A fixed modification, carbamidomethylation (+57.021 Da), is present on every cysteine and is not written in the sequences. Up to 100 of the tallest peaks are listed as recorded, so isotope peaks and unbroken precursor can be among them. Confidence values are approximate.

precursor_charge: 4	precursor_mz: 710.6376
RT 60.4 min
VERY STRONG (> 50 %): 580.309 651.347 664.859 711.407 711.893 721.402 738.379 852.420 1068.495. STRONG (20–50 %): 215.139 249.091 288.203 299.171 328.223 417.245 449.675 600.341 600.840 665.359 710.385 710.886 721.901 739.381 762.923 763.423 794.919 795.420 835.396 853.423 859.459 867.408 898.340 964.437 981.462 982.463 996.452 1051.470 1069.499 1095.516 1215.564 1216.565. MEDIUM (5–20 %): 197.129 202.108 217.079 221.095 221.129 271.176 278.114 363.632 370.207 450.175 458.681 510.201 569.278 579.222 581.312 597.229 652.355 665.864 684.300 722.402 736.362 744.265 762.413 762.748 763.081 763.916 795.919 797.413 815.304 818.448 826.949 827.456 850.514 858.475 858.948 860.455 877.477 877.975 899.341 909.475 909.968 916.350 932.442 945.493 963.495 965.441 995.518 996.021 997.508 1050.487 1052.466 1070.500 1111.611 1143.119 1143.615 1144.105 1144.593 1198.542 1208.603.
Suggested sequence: ANIAGKPVVTATQM(+15.99)LESMIKNPRPTR
Assignment confidence: 90%
Mods: oxidation on M14
Chemical formula: C121H211N37O37S2
Mass error: +0.2 ppm
Backbone bonds with an ion: 10 of 25
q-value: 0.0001
From protein: Pyruvate kinase (Esi_0349_0012, D7FYR2)
Protein positions: 290-315
Organism: Ectocarpus siliculosus
Observed mass: 2838.521 Da
Explained peaks:
| m/z | ion |
|---|---|
| 271.176 | a3 |
| 299.171 | b3 |
| 370.207 | b4 |
| 417.245 | b9-17^2 |
| 600.341 | y10^2 |
| 600.840 | y10^2 isotope |
| 664.859 | y11^2 |
| 665.359 | y11^2 isotope |
| 665.864 | y11^2 2nd isotope |
| 721.402 | y12^2 |
| 721.901 | y12^2 isotope |
| 722.402 | y12^2 2nd isotope |
| 762.413 | y20^3 |
| 762.748 | y20^3 isotope |
| 762.923 | y13-64^2 |
| 763.081 | y20^3 2nd isotope |
| 763.423 | y13-64^2 isotope |
| 794.919 | y13^2 |
| 795.420 | y13^2 isotope |
| 795.919 | y13^2 2nd isotope |
| 826.949 | y14-64^2 |
| 827.456 | y14-64^2 isotope |
| 850.514 | b9 |
| 858.948 | y14^2 |
| 877.477 | y15-64^2 |
| 877.975 | y15-64^2 isotope |
| 909.475 | y15^2 |
| 995.518 | y17^2 |
| 996.021 | y17^2 isotope |
| 1143.119 | y20^2 |
| 1143.615 | y20^2 isotope |
Further peaks fit a co-eluting peptide: M(+15.99)TFNSM(+15.99)ATFSENSAYELR [z=3] - b2 249.091, y2 288.203, b4 510.201, y4 580.309, y5 651.347, y6 738.379, b6 744.265, b7 815.304, y7 852.420, b8 916.350, y8 981.462, y9 1068.495, y10 1215.564

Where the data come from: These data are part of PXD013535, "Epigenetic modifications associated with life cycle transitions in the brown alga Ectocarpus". Organism: Ectocarpus siliculosus. Sample conditions: strain: Ec32; material: histones from isolated nuclei; extract: acid-extracted histones, SDS-PAGE gel band, protease digest. Digest: trypsin. Measured on Q Exactive HF-X (HCD).